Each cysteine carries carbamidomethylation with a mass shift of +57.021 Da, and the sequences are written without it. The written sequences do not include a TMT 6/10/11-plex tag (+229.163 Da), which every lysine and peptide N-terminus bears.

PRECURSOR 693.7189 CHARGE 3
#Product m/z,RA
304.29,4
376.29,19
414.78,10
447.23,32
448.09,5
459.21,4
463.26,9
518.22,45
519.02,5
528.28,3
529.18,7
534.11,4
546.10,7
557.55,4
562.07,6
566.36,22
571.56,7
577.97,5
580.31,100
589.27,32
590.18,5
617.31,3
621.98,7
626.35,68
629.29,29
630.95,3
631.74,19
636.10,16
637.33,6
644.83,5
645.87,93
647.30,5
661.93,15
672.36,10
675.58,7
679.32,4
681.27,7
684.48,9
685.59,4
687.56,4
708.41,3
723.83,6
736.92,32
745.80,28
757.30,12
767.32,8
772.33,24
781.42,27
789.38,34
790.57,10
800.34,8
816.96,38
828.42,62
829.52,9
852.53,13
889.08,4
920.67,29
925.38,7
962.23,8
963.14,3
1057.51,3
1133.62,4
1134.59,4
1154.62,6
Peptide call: TQSPNAPPHMVTAAAK
Confidence in the match: 0.99
Mods: only the fixed ones
Elemental formula: C85[13C]8H153N23[15N]2O26S
Theoretical neutral mass: 2078.1348 Da
Cleavages seen: 12 of 15
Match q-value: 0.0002
Source protein: ubiquitinyl hydrolase 1 (PAPYR_3697, A0ABQ8UU85)
Location: 169-184
Peak labels: 376.29 is y1; 447.23 is y2; 518.22 is y3; 589.27 is y4; 789.38 is y6; 1057.51 is y8; 1154.62 is y9; 626.35 is y10 2+; 661.93 is y11 2+; 767.32 is y13 2+; 459.21 is b2; 546.10 is b3; 757.30 is b5; 828.42 is b6; 414.78 is b6 2+; 925.38 is b7; 463.26 is b7 2+; 580.31 is b9 2+; 645.87 is b10 2+; 745.80 is b12 2+; 781.42 is b13 2+; 816.96 is b14 2+; 852.53 is b15 2+; 672.36 is y5-H2O; 528.28 is b3-H2O; 736.92 is b12-H2O 2+; 800.34 is a6; 772.33 is b13-H2O 2+ or y6-NH3; 448.09 is y2 M+1; 590.18 is y4 M+1; 790.57 is y6 M+1; 829.52 is b6 M+1

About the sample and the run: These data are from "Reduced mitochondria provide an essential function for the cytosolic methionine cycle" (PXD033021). The sample was prepared from Paratrimastix pyriformis. Recorded for this sample: material: cells; tmt channels: differential centrifugation subcellular fractions (LOPIT). Proteolytic enzyme: trypsin. Run on Orbitrap Fusion, fragmented with CID. The fragment scans are low resolution (about ±0.5 m/z).